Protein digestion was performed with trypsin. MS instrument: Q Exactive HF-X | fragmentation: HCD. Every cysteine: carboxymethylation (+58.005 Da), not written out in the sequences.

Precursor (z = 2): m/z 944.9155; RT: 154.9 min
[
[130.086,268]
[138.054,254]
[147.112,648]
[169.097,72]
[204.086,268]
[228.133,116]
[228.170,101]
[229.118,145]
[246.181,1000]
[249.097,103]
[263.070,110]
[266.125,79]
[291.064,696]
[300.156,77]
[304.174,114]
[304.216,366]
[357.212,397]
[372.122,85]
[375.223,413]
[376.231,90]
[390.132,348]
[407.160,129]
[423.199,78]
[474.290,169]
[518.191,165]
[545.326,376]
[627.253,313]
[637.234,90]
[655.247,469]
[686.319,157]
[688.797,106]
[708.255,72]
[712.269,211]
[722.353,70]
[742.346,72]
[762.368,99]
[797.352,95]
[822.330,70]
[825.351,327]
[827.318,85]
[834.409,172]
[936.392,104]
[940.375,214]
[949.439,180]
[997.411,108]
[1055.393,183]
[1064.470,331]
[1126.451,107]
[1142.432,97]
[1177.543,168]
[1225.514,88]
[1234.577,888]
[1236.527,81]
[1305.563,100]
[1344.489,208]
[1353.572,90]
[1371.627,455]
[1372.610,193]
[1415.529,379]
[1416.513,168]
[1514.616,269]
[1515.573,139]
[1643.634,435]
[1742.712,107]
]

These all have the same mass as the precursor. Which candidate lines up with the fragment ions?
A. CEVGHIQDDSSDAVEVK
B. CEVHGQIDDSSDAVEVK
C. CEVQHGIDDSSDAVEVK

Answer: C, CEVQHGIDDSSDAVEVK. Matched b and y ion counts: 20 for A, 22 for B and 27 for C.

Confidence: 99%
Identified fragments:
y1-NH3+ 130.086
y1+ 147.112
VQ internal 228.133
y2-H2O+ 228.170
EV internal 229.118
y2+ 246.181
a2+ 263.070
QH internal 266.125
b2+ 291.064
AVE internal 300.156
y3-H2O+ 357.212
b3-H2O+ 372.122
y3+ 375.223
b3+ 390.132
HGID internal 423.199
y4+ 474.290
b4+ 518.191
y5+ 545.326
a5+ 627.253
b5-H2O+ 637.234
b5+ 655.247
y13++ 686.319
b13++ 708.255
b6+ 712.269
a7+ 797.352
b15++ 822.330
b7+ 825.351
y8+ 834.409
parent-NH3++ 936.392
b8+ 940.375
y9+ 949.439
b9+ 1055.393
y10+ 1064.470
b10+ 1142.432
y11+ 1177.543
y12+ 1234.577
b12+ 1344.489
y13+ 1371.627
b13+ 1415.529
b14+ 1514.616
b15+ 1643.634
b16+ 1742.712